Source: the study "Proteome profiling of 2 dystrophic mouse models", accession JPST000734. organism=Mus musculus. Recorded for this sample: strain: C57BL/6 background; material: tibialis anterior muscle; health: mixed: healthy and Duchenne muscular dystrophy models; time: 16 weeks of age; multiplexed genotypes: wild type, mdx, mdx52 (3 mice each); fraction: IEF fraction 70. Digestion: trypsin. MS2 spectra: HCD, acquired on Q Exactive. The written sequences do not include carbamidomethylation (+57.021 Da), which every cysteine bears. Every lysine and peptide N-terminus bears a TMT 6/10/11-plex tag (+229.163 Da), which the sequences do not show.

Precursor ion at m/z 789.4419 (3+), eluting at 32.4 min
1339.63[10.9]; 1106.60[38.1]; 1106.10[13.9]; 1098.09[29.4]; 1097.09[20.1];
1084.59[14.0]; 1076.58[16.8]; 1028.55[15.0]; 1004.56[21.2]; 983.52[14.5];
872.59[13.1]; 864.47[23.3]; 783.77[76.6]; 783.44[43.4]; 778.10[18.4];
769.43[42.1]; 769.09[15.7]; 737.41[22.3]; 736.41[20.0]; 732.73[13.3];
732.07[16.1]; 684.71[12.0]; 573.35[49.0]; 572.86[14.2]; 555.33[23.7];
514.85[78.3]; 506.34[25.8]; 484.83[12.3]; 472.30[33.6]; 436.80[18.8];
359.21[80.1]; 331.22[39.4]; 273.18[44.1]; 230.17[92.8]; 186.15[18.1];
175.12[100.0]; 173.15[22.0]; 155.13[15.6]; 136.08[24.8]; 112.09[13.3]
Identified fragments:
| m/z | ion |
|---|---|
| 175.12 | y1 +R |
| 872.59 | y5 |
| 436.80 | y5++ |
| 514.85 | y6++ +R |
| 1004.56 | y14++ |
| 359.21 | b1 +E |
| 472.30 | b2 +L |
| 573.35 | b3 +T |
| 736.41 | b4 +Y |
| 864.47 | b5 +Q |
| 983.52 | b12++ |
| 506.34 | y6-NH3++ |
| 555.33 | b3-H2O |
| 331.22 | a1 |
| 783.44 | precursor-H2O+++ |
| 783.77 | precursor-NH3+++ |
| 112.09 | imm R-NH3 |
| 136.08 | imm Y |
| 230.17 | intact tag |
Call: ELTYQTEEDRKNILR (confidence 50%); ELTYQTEEDRKNLLR (confidence 50%)
Neutral mass: 2365.304 Da